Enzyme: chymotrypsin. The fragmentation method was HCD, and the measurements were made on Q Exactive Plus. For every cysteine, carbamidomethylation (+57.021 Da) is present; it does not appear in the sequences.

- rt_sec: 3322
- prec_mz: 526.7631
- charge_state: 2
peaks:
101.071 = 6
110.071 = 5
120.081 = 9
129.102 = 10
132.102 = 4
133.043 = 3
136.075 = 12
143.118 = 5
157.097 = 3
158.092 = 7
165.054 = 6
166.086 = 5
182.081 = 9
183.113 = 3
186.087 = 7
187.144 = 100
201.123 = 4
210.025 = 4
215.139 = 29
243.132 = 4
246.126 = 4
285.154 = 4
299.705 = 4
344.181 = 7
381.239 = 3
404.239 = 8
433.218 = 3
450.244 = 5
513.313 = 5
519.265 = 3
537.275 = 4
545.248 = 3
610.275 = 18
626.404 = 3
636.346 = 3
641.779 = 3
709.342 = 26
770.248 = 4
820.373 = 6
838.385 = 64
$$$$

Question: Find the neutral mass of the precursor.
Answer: By the relation M = (m/z − 1.00728) × 2, M is 1051.512 Da.

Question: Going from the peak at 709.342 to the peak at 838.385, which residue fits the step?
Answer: Gap: 129.043 | Match: glutamate (E) | Residue mass: 129.043

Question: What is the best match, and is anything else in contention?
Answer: TLEVCRQF, very high

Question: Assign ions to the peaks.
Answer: immonium Q 101.07; immonium F 120.08; immonium C(cam) 133.04; y1 166.09; a2 187.14; b2 215.14; int(LE) 243.13; b3 344.18; y3-17 433.22; y3 450.24; int(EVCR) 545.25; y4 610.28; y5 709.34; y6-18 820.37; y6 838.39

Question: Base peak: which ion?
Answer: m/z 187.144, ion a2, the first 2 residues (TL), charge 1+, minus CO.

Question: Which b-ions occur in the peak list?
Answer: b2 and b3.

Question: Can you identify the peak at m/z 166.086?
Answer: m/z 166.086 is labelled y1, which refers to the last residue (F), charge 1+.

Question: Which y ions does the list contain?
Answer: y1, y3, y4, y5 and y6.